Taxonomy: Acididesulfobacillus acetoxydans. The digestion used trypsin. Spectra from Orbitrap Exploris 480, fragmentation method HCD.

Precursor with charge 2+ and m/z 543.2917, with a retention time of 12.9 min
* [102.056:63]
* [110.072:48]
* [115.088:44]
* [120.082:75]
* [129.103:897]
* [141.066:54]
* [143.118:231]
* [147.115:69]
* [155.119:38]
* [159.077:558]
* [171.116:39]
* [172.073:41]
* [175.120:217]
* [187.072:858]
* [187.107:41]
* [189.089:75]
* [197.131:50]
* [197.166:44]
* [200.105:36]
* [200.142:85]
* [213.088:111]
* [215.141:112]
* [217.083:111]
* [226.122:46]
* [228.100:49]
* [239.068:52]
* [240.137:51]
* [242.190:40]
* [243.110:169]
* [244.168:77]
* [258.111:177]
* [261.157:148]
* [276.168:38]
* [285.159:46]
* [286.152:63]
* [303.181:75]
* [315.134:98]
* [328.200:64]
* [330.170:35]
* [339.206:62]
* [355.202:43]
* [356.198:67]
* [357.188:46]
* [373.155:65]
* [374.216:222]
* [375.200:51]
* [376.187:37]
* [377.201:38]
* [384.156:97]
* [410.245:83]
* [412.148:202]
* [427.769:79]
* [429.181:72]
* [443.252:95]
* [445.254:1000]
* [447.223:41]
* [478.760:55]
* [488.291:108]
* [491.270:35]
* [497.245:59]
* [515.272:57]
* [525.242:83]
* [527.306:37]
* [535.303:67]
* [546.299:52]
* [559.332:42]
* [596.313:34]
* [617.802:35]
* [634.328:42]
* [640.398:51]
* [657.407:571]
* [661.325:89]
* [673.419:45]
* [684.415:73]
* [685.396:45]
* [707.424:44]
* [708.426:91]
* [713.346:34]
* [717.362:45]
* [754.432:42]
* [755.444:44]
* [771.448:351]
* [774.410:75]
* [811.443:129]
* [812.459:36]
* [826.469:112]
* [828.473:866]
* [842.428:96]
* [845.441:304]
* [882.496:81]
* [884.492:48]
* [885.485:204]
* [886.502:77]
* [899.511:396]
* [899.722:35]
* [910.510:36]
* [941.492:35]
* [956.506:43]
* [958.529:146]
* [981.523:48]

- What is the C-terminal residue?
  Arginine, symbol R.

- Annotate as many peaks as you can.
  159.077 = a2, 172.073 = internal GN, 175.120 = y1, 187.072 = b2, 200.105 = internal AQ, 243.110 = internal AGN, 258.111 = b3, 285.159 = internal GNL, 286.152 = y2-NH3, 303.181 = y2, 315.134 = b4, 357.188 = y3-NH3, 374.216 = y3, 412.148 = b5-NH3, 445.254 = y4, 657.407 = y6, 754.432 = y7-NH3, 771.448 = y7, 811.443 = y8-NH3, 828.473 = y8, 899.511 = y9

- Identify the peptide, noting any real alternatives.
  DAAGNLVAAQR (0.99)
Probably mixed in: KLALDVADNK, 2+, precursor 543.81. Ions: 147.115 = y1, 242.190 = b2, 261.157 = y2, 376.187 = y3, 447.223 = y4, 826.469 = b8, 845.441 = y8, 958.529 = y9